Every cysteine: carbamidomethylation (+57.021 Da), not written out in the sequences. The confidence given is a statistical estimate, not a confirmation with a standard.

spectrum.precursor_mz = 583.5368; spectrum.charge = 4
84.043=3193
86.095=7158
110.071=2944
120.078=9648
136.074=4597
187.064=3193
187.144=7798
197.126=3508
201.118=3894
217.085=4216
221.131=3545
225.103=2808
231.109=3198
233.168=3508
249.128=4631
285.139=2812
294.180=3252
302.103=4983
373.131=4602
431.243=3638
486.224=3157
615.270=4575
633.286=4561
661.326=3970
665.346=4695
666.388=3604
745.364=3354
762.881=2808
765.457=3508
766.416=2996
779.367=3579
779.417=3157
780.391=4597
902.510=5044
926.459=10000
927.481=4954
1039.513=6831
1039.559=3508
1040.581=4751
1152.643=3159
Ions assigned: y2 +FK 294.180, y3 +H 431.243, y5 +FS 665.346, y7 +FN 926.459, y8 +L 1039.559, y9 +I 1152.643, y13^2 762.881, b2 +FT 249.128, b2-18 231.109, b6-17 661.326, a2 221.131, int. DAD 302.103, L/I immonium 86.095, H immonium 110.071, F immonium 120.078
Candidate: FTLTQSEADADILFNFSHFK
Certainty: 90%
Molecular formula: C108H155N25O33
Monoisotopic mass: 2330.1219 Da
Matched intensity: 41%
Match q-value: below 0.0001
From protein: Tubulin--tyrosine ligase-like protein 12 (TTLL12, Q14166)
Location: 323-342
Organism: Homo sapiens
Precursor neutral mass: 2330.118 Da
Residues the ladder does not order: F1-T2, L3-E7, A8-D11, F14-N15, F16-S17, F19-K20

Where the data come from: Sample from Homo sapiens. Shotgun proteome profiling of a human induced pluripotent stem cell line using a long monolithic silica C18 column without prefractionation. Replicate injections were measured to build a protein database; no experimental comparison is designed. Sample conditions: material: induced pluripotent stem cells; strain: 32R1-P32. Proteins were subjected to digestion with trypsin. Analysis was carried out on TripleTOF 5600.